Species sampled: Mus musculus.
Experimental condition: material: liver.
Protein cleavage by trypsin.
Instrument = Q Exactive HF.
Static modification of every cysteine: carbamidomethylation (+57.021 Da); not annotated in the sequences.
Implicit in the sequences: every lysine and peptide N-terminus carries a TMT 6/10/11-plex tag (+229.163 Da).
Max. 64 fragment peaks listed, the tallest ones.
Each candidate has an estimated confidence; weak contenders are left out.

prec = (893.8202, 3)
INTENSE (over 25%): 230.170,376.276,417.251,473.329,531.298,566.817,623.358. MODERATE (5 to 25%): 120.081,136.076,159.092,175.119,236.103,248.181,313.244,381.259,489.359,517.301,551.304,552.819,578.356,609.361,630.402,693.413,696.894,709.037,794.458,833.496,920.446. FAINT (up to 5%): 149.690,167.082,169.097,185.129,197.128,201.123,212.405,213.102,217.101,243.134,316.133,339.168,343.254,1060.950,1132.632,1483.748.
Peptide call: MKDPMAIFFTSGTTGYPK
P(correct): 99%
Not ruled out: none
Chemical formula: C115[13C]12H198N23[15N]3O32S2
Monoisotopic mass: 2678.4421 Da
Mass error: -1.2 ppm
Matched intensity: 70%
Bonds covered: 9 of 17
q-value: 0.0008
Observed mass: 2678.439 Da
Order not shown by the fragments: M1-D3, P4-M5, F9-T13, G15-Y16
Annotation: 120.081: F immonium, 136.076: Y immonium, 185.129: internal-AI, 230.170: cleaved tag, 376.276: y1, 417.251: b3^2, 473.329: y2, 531.298: b5^2, 566.817: b6^2, 623.358: b7^2, 693.413: y4, 696.894: b8^2, 794.458: y5, 833.496: b3, 1132.632: b6